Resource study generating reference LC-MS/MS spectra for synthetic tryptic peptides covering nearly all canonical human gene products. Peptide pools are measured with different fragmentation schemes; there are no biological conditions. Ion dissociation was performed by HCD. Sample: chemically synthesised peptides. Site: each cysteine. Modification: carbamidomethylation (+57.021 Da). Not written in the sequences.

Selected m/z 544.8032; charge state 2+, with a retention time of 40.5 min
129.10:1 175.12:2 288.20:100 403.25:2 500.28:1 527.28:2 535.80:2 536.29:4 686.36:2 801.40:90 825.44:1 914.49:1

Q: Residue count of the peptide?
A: Peptide length = 8 residues.

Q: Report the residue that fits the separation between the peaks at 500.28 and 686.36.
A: The two peaks differ by 186.08; this matches tryptophan (W), residue mass 186.08.

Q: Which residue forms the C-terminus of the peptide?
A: The residue is arginine (R).

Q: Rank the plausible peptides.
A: VFRWPDLR 98%

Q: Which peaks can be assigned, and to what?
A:
175.12: y1
288.20: y2
500.28: y4
686.36: y5
403.25: b3
801.40: b6
914.49: b7
825.44: y6-NH3
536.29: prec-NH3++

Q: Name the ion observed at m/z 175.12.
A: You are looking at y1 at m/z 175.12, which corresponds to the last residue (R), charge 1+.

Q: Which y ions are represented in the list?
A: y1, y2, y4 and y5.